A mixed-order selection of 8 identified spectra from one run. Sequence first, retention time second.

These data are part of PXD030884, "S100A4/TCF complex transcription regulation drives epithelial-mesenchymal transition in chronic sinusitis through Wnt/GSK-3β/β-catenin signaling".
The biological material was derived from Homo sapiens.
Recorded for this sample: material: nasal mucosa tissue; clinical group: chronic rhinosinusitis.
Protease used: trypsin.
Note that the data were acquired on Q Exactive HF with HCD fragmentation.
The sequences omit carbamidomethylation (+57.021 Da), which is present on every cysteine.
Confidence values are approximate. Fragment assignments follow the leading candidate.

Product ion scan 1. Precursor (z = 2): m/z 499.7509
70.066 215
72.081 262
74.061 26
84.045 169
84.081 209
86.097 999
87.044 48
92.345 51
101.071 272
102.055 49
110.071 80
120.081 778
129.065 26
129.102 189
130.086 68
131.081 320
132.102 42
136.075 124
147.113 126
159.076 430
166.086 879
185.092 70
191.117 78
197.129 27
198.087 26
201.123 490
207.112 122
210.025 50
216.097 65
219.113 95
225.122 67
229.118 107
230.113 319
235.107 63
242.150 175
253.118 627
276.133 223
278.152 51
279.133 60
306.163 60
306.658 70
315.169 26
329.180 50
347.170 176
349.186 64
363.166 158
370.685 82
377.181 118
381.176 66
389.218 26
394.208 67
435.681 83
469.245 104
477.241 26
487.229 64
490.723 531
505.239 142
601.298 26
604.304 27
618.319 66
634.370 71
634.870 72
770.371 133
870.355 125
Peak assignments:
y(1) 166.086
y(2) 253.118
y(3) 381.176
b(2) 159.076
b(3) 230.113
b(4) 377.181
b(5) 505.239
b(6) 618.319
y(2)-H2O 235.107
y(3)-H2O 363.166
y(5)-H2O 604.304
b(5)-H2O 487.229
b(6)-NH3 601.298
a(2) 131.081
a(4) 349.186
a(5) 477.241
internal AF-CO 191.117
internal QS-H2O 198.087
internal QS 216.097
internal AF 219.113
internal QI 242.150
internal FQ 276.133
internal IQS 329.180
internal AFQ 347.170
internal FQI 389.218
immonium Q-NH3 84.045
immonium L/I 86.097
immonium Q 101.071
immonium F 120.081
Peptide: SAAFQIQSF (prob. 0.99)
RT (min): 67.8

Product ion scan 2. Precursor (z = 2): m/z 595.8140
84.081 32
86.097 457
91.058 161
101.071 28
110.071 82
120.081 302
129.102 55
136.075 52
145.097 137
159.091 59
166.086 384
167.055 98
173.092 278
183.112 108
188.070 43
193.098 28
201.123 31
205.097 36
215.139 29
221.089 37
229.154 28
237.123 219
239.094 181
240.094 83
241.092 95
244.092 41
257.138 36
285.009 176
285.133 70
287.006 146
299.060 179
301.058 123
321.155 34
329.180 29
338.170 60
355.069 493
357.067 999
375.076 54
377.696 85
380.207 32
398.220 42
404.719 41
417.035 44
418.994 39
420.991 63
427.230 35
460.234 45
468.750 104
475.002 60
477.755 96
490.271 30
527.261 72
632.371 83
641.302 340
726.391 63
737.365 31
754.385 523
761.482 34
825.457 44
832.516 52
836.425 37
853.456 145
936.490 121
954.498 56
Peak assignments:
y(1) 166.086
y(2) 237.123
y(3) 338.170
b(2) 285.133
b(3) 398.220
b(4) 527.261
b(5) 641.302
b(5)++ 321.155
b(6) 754.385
b(6)++ 377.696
b(7) 853.456
b(7)++ 427.230
b(8) 954.498
b(8)++ 477.755
b(3)-H2O 380.207
b(6)-NH3 737.365
b(7)-NH3 836.425
b(8)-H2O 936.490
b(8)-H2O++ 468.750
a(2) 257.138
a(6) 726.391
a(7) 825.457
internal TA-CO 145.097
internal TA 173.092
internal VT-H2O 183.112
internal VT 201.123
internal EN 244.092
immonium L/I 86.097
immonium H 110.071
immonium F 120.081
Peptide: HFLENLVTAF (prob. 0.99)
RT (min): 79.1

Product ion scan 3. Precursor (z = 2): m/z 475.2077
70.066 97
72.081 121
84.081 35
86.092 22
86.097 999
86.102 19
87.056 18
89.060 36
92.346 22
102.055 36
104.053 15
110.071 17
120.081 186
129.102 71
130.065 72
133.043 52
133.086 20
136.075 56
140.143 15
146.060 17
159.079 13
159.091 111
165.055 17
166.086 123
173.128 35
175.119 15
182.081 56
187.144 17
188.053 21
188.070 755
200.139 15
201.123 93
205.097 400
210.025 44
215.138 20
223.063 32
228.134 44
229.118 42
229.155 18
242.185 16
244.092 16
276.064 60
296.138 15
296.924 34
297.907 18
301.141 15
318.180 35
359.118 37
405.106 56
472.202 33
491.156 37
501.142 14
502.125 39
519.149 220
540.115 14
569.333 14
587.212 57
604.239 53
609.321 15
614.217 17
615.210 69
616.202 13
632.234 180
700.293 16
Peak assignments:
y(1) 205.097
y(2) 318.180
b(2) 276.064
b(3) 405.106
b(4) 519.149
b(5) 632.234
b(4)-H2O 501.142
b(4)-NH3 502.125
b(5)-H2O 614.217
b(5)-NH3 615.210
a(1) 133.043
a(4) 491.156
a(5) 604.239
internal NI-CO 200.139
internal NI 228.134
internal EN 244.092
internal DEN 359.118
internal DENI 472.202
immonium L/I 86.097
immonium N 87.056
immonium E 102.055
immonium W 159.091
Peptide: CDENILW (prob. 0.95)
RT (min): 67.3

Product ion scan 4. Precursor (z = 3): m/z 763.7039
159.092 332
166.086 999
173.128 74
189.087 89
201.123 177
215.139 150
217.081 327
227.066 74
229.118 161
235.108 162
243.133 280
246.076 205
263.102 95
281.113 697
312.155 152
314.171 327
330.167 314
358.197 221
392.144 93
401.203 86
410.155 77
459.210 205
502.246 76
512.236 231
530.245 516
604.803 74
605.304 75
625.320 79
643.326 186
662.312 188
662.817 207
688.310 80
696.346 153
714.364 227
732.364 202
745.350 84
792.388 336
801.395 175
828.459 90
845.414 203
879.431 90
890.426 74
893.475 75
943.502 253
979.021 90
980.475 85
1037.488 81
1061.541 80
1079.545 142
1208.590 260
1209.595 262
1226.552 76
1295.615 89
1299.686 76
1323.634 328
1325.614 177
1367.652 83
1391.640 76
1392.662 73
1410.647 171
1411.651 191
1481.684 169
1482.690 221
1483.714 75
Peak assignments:
y(1) 166.086
y(2) 281.113
y(3) 410.155
y(12) 1391.640
y(18)++ 980.475
b(2) 217.081
b(3) 330.167
b(4) 459.210
b(5) 530.245
b(6) 643.326
b(7) 714.364
b(8) 801.395
y(2)-H2O 263.102
y(3)-H2O 392.144
b(3)-H2O 312.155
b(5)-H2O 512.236
b(6)-H2O 625.320
b(7)-H2O 696.346
a(2) 189.087
a(5) 502.246
internal TV-CO 173.128
internal TV 201.123
internal EL-CO 215.139
internal VE 229.118
internal EL 243.133
internal LEA 314.171
Peptide: SELEAIASPPAETHVFTVEDF (prob. 0.99)
RT (min): 78.6

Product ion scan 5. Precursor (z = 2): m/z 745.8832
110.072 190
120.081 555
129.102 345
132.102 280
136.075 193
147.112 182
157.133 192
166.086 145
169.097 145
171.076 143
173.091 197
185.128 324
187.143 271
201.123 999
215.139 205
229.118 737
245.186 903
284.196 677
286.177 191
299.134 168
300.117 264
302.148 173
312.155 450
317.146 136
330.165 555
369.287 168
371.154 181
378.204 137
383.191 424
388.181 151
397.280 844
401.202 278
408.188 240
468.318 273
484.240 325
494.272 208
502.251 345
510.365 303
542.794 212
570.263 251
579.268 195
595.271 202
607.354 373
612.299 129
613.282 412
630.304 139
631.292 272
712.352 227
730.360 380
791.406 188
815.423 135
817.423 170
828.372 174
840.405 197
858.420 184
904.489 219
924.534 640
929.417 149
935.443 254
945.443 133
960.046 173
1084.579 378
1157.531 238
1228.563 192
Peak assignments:
y(1) 132.102
y(2) 245.186
b(2) 229.118
b(3) 330.165
b(4) 401.202
b(5) 502.251
b(6) 631.292
b(7) 730.360
b(8) 858.420
b(9) 945.443
b(3)-H2O 312.155
b(4)-H2O 383.191
b(5)-H2O 484.240
b(6)-H2O 613.282
b(7)-H2O 712.352
b(8)-H2O 840.405
b(11)-H2O 1157.531
b(12)-H2O 1228.563
a(2) 201.123
internal AL-CO 157.133
internal TA 173.091
internal AL 185.128
internal LT-CO 187.143
internal LT 215.139
internal LTA 286.177
Peptide: DLTATEVQSETALL (prob. 0.99)
RT (min): 72.1

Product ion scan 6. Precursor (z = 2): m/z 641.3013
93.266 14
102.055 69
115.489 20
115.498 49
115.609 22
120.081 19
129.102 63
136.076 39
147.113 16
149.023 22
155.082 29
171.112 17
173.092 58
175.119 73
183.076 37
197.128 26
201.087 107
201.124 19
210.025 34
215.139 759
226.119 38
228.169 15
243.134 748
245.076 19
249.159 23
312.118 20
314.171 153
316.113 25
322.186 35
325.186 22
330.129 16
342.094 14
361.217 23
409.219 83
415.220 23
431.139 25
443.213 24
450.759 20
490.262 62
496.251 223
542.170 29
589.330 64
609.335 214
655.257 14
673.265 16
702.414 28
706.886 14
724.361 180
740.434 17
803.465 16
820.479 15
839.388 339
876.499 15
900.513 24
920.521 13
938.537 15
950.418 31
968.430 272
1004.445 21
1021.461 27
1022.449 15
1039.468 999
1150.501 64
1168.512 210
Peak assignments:
y(1) 175.119
y(2) 322.186
y(3) 409.219
y(4) 496.251
y(5) 609.335
y(6) 724.361
y(7) 839.388
y(8) 968.430
y(9) 1039.468
y(10) 1168.512
b(2) 243.134
b(3) 314.171
b(4) 443.213
b(6) 673.265
y(8)-H2O 950.418
y(9)-H2O 1021.461
y(9)-NH3 1022.449
y(10)-H2O 1150.501
b(6)-H2O 655.257
a(2) 215.139
a(4) 415.220
internal EA-CO 173.092
internal EA-H2O 183.076
internal EA 201.087
internal LS 201.124
internal ED 245.076
internal EAE-H2O 312.118
internal AED 316.113
internal EAE 330.129
internal AEDD 431.139
immonium E 102.055
immonium F 120.081
Peptide: IEAEDDLSSFR (prob. 0.99)
RT (min): 48.6

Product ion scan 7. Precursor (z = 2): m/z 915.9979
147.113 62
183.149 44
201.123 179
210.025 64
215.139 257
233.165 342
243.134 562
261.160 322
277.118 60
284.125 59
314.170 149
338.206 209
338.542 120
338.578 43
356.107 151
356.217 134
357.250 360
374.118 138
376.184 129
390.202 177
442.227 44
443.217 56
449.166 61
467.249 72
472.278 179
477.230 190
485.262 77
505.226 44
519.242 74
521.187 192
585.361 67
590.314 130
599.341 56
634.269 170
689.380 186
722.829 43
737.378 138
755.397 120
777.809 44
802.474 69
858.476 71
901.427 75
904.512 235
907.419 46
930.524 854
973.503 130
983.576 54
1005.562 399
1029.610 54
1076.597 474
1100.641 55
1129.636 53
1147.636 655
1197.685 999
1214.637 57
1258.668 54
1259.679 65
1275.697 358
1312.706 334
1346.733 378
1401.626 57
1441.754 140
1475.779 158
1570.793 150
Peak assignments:
y(1) 147.113
y(3) 357.250
y(4) 472.278
y(5) 585.361
y(8) 904.512
y(9) 1005.562
y(10) 1076.597
y(11) 1147.636
y(12) 1275.697
y(13) 1346.733
y(14) 1475.779
b(2) 243.134
b(3) 356.217
b(4) 485.262
b(7) 755.397
y(11)-H2O 1129.636
y(12)-NH3 1258.668
b(3)-H2O 338.206
b(4)-H2O 467.249
b(7)-H2O 737.378
a(2) 215.139
internal LEA 314.170
internal LEAQ 442.227
y(12)-NH3 M+1 1259.679
Peptide: ELLEAQAATGYVIDPIK (prob. 0.99)
RT (min): 71.0

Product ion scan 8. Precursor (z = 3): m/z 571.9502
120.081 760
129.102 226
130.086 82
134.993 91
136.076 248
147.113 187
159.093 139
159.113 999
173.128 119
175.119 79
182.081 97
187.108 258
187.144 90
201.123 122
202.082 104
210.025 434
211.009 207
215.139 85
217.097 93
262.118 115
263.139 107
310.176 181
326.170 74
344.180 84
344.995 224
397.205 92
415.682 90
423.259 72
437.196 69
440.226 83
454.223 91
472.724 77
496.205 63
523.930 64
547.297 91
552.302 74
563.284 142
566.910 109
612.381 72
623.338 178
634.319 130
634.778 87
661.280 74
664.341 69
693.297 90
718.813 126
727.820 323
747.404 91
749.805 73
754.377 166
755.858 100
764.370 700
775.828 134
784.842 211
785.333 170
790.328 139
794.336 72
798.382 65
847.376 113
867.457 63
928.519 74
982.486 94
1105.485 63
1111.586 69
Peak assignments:
y(1) 147.113
y(2) 310.176
y(3) 423.259
y(4) 552.302
y(5) 623.338
y(6) 754.377
y(7) 867.457
y(8) 982.486
y(13)++ 764.370
b(2) 187.108
b(8) 847.376
y(1)-H2O 129.102
y(1)-NH3 130.086
y(13)-NH3++ 755.858
b(8)-NH3++ 415.682
a(2) 159.113
immonium Y 136.076
Peptide: SVSNSEKDIMAEIYK (prob. 0.99)
RT (min): 58.7